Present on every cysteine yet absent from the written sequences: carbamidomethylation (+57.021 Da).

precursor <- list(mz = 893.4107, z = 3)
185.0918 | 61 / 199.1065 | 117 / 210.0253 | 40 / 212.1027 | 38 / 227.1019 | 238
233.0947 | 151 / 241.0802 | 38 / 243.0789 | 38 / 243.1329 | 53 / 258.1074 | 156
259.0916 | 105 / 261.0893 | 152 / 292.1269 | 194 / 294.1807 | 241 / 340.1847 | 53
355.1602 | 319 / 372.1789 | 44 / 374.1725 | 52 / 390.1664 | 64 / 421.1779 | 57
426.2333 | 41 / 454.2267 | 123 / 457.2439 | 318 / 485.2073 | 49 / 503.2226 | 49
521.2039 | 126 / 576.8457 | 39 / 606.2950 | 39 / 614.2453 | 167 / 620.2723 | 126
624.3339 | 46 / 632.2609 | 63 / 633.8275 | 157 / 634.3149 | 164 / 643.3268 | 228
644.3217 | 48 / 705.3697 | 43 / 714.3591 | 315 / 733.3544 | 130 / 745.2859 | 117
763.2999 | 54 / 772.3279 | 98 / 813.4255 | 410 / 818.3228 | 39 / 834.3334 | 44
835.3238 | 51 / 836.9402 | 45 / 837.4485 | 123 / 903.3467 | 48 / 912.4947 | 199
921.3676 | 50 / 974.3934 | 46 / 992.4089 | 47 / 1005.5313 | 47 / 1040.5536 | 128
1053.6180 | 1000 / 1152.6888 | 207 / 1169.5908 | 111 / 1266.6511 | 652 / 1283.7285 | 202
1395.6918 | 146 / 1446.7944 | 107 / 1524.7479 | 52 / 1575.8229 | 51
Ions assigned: 199.1065: internal EP-CO | 227.1019: internal EP | 233.0947: a(2) | 241.0802: internal EE-H2O | 243.0789: b(2)-H2O | 243.1329: internal IE | 258.1074: internal QE | 259.0916: internal EE | 261.0893: b(2) | 292.1269: internal YQ | 294.1807: y(2) | 355.1602: internal QEP | 372.1789: internal IEE | 374.1725: b(3) | 454.2267: internal PEQV | 457.2439: y(3) | 485.2073: b(4)-H2O | 503.2226: b(4) | 614.2453: b(5)-H2O | 624.3339: internal PEQVVA | 632.2609: b(5) | 633.8275: y(10)++ | 643.3268: y(4) | 714.3591: y(5) | 745.2859: b(6)-H2O | 763.2999: b(6) | 813.4255: y(6) | 834.3334: b(7) | 903.3467: b(8)-H2O | 912.4947: y(7) | 921.3676: b(8) | 974.3934: b(9)-H2O | 992.4089: b(9) | 1040.5536: y(8) | 1169.5908: y(9) | 1266.6511: y(10) | 1395.6918: y(11)
Suggested sequence: EMIEEMASAYQEPEQVVAWYFK (99%)
Chemical formula: C122H176N26O38S2
Error: +0.8 ppm
Bonds covered: 18 of 21
Protein match: Trigger factor (tig, Q9I2U2)
Protein positions: 368-389
Species: Pseudomonas aeruginosa
Observed mass: 2677.210 Da
Order not fixed by the main ion series: E1-M2, Y10-Q11, F21-K22
Looks chimeric with: LPEYMVPSHLLFLAR (2+, m/z 893.49): 340.1847: b(3) | 733.3544: b(6) | 1053.6180: y(9) | 1152.6888: y(10) | 1283.7285: y(11) | 1446.7944: y(12) | 1575.8229: y(13)

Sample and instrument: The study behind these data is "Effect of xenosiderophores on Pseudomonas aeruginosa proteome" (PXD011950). The sample was taken from Pseudomonas aeruginosa PAO1. Cells lysed by sonication; protein precipitated with ammonium acetate in methanol, reduced, alkylated and digested with trypsin; nanoLC-MS/MS on an EASY-nLC 1000 with a Q Exactive Plus, label-free shotgun proteomics. The sample: strain: PAO1; material: cell lysate; medium: iron-starvation medium. Proteins were digested with trypsin.